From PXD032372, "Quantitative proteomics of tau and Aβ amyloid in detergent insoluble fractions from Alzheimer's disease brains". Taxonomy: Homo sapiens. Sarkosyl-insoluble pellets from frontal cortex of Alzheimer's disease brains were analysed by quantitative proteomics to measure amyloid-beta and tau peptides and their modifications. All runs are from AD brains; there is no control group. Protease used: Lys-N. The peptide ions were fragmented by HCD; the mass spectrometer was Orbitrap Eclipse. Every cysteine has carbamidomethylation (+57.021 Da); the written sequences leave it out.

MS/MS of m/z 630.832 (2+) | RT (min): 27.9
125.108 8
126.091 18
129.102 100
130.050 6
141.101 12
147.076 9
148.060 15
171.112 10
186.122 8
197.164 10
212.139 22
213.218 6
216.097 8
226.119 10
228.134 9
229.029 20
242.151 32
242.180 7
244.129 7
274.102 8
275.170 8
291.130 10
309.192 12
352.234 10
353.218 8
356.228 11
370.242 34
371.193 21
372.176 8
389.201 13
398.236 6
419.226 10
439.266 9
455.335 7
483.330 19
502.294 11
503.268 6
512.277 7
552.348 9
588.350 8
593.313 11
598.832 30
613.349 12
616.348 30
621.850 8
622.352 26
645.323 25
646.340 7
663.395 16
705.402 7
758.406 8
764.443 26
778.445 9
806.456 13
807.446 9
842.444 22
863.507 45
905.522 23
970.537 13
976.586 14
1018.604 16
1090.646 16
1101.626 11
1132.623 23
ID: KGGIM(+15.99)LPEKSQG
Confidence: 0.99
Modifications: oxidation on M5
Chemical formula: C53H93N15O18S
Monoisotopic mass: 1259.6544 Da
Intensity explained: 26%
Bond coverage: 7 of 11
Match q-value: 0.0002
Order not shown by the fragments: K1-G2, G3-I4, P7-E8, S10-Q11
Interpreted peaks:
125.108 8 ?
126.091 18 ?
129.102 100 ?
130.050 6 ?
141.101 12 ?
147.076 9 ?
148.060 15 ?
171.112 10 ?
186.122 8 b2
197.164 10 ?
212.139 22 ?
213.218 6 ?
216.097 8 ?
226.119 10 b3-NH3
228.134 9 ?
229.029 20 ?
242.151 32 ?
242.180 7 ?
244.129 7 ?
274.102 8 y3-NH3
275.170 8 ?
291.130 10 y3
309.192 12 ?
352.234 10 ?
353.218 8 ?
356.228 11 b4
370.242 34 ?
371.193 21 y7-NH3²⁺
372.176 8 ?
389.201 13 ?
398.236 6 ?
419.226 10 y4
439.266 9 b5-CH4SO
455.335 7 ?
483.330 19 ?
502.294 11 ?
503.268 6 b5
512.277 7 ?
552.348 9 b6-CH4SO
588.350 8 a6
593.313 11 b11²⁺
598.832 30 parent-CH4SO²⁺
613.349 12 ?
616.348 30 b6
621.850 8 ?
622.352 26 ?
645.323 25 y6
646.340 7 ?
663.395 16 ?
705.402 7 ?
758.406 8 y7
764.443 26 ?
778.445 9 b8-CH4SO
806.456 13 ?
807.446 9 ?
842.444 22 b8
863.507 45 ?
905.522 23 ?
970.537 13 b9
976.586 14 ?
1018.604 16 ?
1090.646 16 ?
1101.626 11 ?
1132.623 23 ?